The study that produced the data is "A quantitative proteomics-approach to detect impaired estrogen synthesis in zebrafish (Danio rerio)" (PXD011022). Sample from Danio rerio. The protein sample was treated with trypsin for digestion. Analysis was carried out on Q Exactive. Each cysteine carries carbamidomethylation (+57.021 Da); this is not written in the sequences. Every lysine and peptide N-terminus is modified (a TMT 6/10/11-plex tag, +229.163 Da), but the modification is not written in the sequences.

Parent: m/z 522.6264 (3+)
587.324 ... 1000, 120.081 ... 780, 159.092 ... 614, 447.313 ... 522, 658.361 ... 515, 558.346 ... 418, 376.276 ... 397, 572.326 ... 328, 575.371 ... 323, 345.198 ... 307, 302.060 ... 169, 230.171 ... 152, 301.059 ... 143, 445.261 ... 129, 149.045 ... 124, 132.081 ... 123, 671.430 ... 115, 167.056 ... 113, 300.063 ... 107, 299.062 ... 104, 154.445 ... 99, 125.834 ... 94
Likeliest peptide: DLEAWFQAK (prob. 0.99)
Modified residues: only the fixed ones | Chemical formula: C68[13C]8H114N14[15N]2O19 | Calculated monoisotopic mass: 1564.8655 Da | Mass error: -5.2 ppm | Explained intensity: 75% | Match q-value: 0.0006 | From protein: Keratin 92 (krt92, A0A8M1N5Q5) | Organism: Danio rerio | Neutral mass: 1564.857 Da | Order not shown by the fragments: L2-E3, W5-F6
Identified fragments:
587.324 ... 1000 b3+, 120.081 ... 780 Imm-F, 159.092 ... 614 Imm-W, 447.313 ... 522 y2+, 658.361 ... 515 b4+, 558.346 ... 418 y3-NH3+, 376.276 ... 397 y1+, 572.326 ... 328 ?, 575.371 ... 323 y3+, 345.198 ... 307 b1+, 302.060 ... 169 ?, 230.171 ... 152 tag ion, 301.059 ... 143 ?, 445.261 ... 129 ?, 149.045 ... 124 ?, 132.081 ... 123 ?, 671.430 ... 115 ?, 167.056 ... 113 ?, 300.063 ... 107 ?, 299.062 ... 104 ?, 154.445 ... 99 ?, 125.834 ... 94 ?